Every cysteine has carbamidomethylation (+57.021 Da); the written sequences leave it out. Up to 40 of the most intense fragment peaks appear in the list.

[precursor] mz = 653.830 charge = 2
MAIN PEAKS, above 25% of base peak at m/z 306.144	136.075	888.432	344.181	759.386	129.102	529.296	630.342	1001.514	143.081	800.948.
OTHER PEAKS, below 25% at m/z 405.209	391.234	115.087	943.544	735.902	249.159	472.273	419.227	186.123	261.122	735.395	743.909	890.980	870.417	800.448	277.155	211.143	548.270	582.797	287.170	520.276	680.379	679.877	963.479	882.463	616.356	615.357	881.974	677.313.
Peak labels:
a2	115.09
imm Y	136.08
b2	143.08
int. GK	186.12
int. PL	211.14
int. YL-CO	249.16
int. YL	277.16
int. TGK	287.17
b3	306.14
y3	344.18
a4	391.23
b4	419.23
y4	472.27
a5	520.28
y5	529.30
b5	548.27
y10 2+	582.80
y6	630.34
b6	677.31
y7	759.39
y8-H2O	870.42
y8	888.43
b9	963.48
y9	1001.51
Interpretation: AAYLQ[+0.9840]ETGKPLD
Confidence: 0.99
Matched intensity: 74%
Bonds covered: 8 of 11

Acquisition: Sample source (organism): Homo sapiens. For these spectra the fragmentation method was HCD.